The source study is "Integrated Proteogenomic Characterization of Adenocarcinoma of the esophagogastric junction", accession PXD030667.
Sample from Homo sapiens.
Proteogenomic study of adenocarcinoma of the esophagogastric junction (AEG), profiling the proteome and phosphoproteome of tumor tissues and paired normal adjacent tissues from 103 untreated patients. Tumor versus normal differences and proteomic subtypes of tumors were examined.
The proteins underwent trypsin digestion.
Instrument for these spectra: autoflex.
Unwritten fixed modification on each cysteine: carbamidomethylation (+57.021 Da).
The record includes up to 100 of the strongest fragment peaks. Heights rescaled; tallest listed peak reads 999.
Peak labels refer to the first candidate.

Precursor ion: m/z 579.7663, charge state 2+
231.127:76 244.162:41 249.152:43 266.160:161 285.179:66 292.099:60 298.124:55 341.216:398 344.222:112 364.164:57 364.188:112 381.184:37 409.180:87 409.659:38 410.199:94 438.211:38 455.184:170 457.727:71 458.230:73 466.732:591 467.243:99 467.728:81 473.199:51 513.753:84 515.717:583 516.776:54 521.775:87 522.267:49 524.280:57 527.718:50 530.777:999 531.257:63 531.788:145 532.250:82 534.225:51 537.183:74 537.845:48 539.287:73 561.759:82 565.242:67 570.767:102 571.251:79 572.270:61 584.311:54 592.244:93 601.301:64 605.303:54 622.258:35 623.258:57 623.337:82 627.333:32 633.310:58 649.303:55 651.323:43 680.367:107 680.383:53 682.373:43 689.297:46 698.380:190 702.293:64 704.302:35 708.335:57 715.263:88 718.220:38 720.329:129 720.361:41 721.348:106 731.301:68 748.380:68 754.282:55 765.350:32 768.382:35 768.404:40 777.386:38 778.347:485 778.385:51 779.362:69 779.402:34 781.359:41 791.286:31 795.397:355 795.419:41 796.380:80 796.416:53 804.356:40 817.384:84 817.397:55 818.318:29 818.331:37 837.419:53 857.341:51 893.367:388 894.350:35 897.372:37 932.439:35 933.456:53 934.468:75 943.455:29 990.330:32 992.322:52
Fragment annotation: 244.162 = y(2), 266.160 = b(2), 341.216 = y(3), 364.164 = b(3)-NH3, 381.184 = b(3), 409.659 = b(7)²⁺, 457.727 = b(9)-H3PO4²⁺, 458.230 = b(9)-H3PO4²⁺ iso1, 466.732 = y(9)-H3PO4²⁺, 515.717 = y(9)²⁺, 530.777 = precursor-H3PO4²⁺, 565.242 = y(5), 570.767 = precursor-H2O²⁺, 571.251 = precursor-NH3²⁺, 633.310 = b(6)-H2O, 651.323 = b(6), 680.367 = y(7)-H3PO4, 720.329 = b(7)-H3PO4, 778.347 = y(7), 795.397 = y(8)-H3PO4, 817.397 = b(8)-H3PO4, 818.318 = b(7), 893.367 = y(8), 897.372 = b(8)-H2O, 932.439 = y(9)-H3PO4
Proposed peptides:
1. KHDNVGS(ph)PPK - 0.75
2. another sequence or form - 0.25
Observed mass: 1157.518 Da